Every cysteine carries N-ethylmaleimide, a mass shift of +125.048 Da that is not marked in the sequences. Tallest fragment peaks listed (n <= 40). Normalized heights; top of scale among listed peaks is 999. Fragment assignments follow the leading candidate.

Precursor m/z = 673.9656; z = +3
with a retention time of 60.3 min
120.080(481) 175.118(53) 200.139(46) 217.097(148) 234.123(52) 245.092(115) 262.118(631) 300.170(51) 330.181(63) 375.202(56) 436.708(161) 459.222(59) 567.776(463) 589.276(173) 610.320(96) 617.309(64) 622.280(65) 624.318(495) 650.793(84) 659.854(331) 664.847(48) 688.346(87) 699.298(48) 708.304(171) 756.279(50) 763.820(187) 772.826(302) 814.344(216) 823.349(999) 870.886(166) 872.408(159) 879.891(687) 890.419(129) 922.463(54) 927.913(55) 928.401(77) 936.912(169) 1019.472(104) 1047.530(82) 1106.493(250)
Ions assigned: y1 (175.118) | y4 (589.276) | y5 (688.346) | y6 (890.419) | y8 (1106.493) | y9 2+ (622.280) | y10 2+ (650.793) | y11 2+ (708.304) | y12 2+ (772.826) | y13 2+ (823.349) | y14 2+ (879.891) | y15 2+ (936.912) | b2 (262.118) | b3 (375.202) | y6-H2O (872.408) | y6-H2O 2+ (436.708) | y11-H2O 2+ (699.298) | y12-H2O 2+ (763.820) | y13-H2O 2+ (814.344) | y14-H2O 2+ (870.886) | y15-H2O 2+ (927.913) | y15-NH3 2+ (928.401) | b2-NH3 (245.092) | b4-NH3 (459.222) | a2 (234.123) | imm F (120.080)
Putative IDs:
#1 FNITEDGHSEW(ox)VSCVR: 90%
Modifications: oxidation on W11; Formula: C87H126N24O30S; Precursor mass error: -2.1 ppm; Cleavages seen: 12 of 15; Precursor neutral mass: 2018.875 Da; Order taken from the database: S9-E10, S13-V15

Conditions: Species in the dataset: Yarrowia lipolytica and Rhodotorula toruloides. Recorded for this sample: strain: IFO0880; material: cells; method: label-free data-dependent acquisition, Orbitrap Fusion Lumos. For digestion, trypsin was used. MS/MS fragmentation: HCD.